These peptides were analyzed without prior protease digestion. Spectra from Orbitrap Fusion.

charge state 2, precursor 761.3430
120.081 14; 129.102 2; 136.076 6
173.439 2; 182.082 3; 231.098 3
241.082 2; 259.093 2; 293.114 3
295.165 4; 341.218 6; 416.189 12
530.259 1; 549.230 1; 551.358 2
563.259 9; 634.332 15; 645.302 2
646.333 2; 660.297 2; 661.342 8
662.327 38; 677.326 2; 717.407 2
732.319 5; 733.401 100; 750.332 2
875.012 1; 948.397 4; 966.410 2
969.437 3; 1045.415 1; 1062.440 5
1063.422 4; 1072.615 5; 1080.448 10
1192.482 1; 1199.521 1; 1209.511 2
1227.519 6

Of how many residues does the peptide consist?
Length: 12 residues.

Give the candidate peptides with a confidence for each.
EEYEKASENFIY, very strong

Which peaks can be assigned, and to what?
| m/z | ion |
|---|---|
| 182.082 | y1 |
| 295.165 | y2 |
| 259.093 | b2 |
| 750.332 | b6 |
| 966.410 | b8 |
| 1080.448 | b9 |
| 1227.519 | b10 |
| 241.082 | b2-H2O |
| 732.319 | b6-H2O |
| 948.397 | b8-H2O |
| 1062.440 | b9-H2O |
| 1063.422 | b9-NH3 |
| 1209.511 | b10-H2O |
| 231.098 | a2 |
| 1199.521 | a10 |
| 120.081 | imm F |
| 136.076 | imm Y |